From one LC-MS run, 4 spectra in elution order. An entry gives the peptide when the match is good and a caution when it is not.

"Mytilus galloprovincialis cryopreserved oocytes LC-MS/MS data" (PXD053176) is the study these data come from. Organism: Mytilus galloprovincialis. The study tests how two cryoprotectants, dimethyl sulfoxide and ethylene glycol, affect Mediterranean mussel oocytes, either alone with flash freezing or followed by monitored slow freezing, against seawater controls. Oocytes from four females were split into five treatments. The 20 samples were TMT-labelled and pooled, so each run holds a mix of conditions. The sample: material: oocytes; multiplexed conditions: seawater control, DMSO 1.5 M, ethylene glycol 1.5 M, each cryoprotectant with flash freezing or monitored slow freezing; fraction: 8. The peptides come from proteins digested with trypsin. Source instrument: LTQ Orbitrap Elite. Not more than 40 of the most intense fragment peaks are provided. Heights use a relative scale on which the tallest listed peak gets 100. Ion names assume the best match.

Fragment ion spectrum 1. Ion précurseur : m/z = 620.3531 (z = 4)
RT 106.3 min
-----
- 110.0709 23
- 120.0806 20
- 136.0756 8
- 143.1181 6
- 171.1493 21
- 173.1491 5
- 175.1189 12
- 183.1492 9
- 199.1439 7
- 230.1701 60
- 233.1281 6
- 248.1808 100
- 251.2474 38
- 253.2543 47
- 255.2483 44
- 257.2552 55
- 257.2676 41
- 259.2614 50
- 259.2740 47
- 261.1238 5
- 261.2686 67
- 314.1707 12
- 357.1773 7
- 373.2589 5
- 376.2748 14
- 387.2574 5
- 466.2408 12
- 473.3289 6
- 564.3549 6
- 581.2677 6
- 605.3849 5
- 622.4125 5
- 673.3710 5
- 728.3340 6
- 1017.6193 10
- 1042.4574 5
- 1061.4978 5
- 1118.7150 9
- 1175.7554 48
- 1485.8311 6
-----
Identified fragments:
- 175.1189: y1 +R
- 1485.8311: y12
- 199.1439: b2 +VV
- 314.1707: b3 +D
- 171.1493: a2
- 230.1701: intact tag
Plausible peptides:
1. VVDALGIPIDGK[+229.1629]GPLGTDERAR	toss-up

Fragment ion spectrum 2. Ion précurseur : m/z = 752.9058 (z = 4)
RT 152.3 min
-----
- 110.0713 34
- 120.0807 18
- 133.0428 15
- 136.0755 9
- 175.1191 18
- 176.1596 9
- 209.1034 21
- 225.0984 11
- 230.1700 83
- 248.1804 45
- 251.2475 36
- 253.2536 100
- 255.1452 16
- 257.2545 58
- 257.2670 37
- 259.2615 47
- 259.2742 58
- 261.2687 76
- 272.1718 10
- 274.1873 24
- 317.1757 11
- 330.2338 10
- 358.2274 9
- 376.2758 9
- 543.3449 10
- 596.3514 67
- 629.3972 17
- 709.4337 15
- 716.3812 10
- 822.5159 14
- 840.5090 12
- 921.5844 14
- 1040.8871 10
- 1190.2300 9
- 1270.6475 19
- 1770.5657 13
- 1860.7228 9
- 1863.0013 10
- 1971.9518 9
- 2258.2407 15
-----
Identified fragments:
- 175.1191: y1 +R
- 272.1718: y2 +P
- 596.3514: y6
- 709.4337: y7 +I
- 822.5159: y8 +L
- 921.5844: y9 +V
- 209.1034: b2 +AH
- 716.3812: b7
- 1270.6475: b13
- 255.1452: y2-NH3
- 110.0713: imm. H
- 133.0428: imm. C(cam)
Plausible peptides:
1. AHVTGHLGPASLEAC[+57.0215]LTDASVVLIPAGVPR	very likely
Molecular formula: C132H218N38O40S
Precursor error: +0.9 ppm
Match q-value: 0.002

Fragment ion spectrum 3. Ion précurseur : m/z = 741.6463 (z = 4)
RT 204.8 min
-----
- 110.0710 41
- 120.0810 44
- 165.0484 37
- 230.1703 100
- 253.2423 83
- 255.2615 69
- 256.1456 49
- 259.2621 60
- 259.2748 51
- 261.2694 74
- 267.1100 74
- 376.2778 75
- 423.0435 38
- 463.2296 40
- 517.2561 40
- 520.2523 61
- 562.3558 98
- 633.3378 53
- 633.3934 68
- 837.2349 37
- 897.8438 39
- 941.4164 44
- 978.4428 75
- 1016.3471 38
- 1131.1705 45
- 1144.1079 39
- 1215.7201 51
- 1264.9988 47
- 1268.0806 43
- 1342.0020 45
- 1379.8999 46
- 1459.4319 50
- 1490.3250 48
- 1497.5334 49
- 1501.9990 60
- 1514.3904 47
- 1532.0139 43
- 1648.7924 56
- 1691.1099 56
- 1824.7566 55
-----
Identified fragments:
- 376.2778: y1 +K[+229.1629]
- 562.3558: y2 +W
- 633.3934: y3 +A
- 1215.7201: y8
- 267.1100: b2 +HE
- 463.2296: b4 +PV
- 520.2523: b5 +G
- 633.3378: b6 +I
- 978.4428: b9 +C[+57.0215]GQ
- 110.0710: imm. H
- 120.0810: imm. F
- 230.1703: intact tag
Plausible peptides:
1. HEPVGIC[+57.0215]GQIIPWNFPLLMQAWK[+229.1629]	very likely
Molecular formula: C137[13C]4H212N33[15N]O32S2
Precursor error: +0.3 ppm
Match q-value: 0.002

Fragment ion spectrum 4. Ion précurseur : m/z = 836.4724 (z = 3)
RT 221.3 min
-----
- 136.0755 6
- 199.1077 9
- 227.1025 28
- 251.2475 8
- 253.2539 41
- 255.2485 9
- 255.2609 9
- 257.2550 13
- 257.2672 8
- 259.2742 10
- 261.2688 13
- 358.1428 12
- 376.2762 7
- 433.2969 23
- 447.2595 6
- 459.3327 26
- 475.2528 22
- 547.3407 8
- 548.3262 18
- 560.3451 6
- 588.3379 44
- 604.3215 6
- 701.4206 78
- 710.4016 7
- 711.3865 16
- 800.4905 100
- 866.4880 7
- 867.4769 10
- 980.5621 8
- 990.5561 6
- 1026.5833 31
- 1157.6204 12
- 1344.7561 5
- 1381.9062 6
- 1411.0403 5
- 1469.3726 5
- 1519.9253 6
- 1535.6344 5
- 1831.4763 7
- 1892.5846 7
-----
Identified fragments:
- 376.2762: y1 +K[+229.1629]
- 433.2969: y2 +G
- 548.3262: y3 +N[+0.9840]
- 711.3865: y4 +Y
- 867.4769: y6 +GV
- 980.5621: y7 +I
- 475.2528: b2 +[+229.1629]-NM
- 588.3379: b3 +I
- 701.4206: b4 +I
- 800.4905: b5 +V
- 1026.5833: b7 +PE
- 1157.6204: b8 +M
- 447.2595: a2
- 560.3451: a3
- 199.1077: PE-CO internal
- 227.1025: PE internal
- 358.1428: PEM internal
- 136.0755: imm. Y
Plausible peptides:
1. [+229.1629]-NMIIVPEMIGSIIGVYN[+0.9840]GK[+229.1629]	near certain
Molecular formula: C108[13C]8H193N23[15N]2O31S2
Precursor error: +0.4 ppm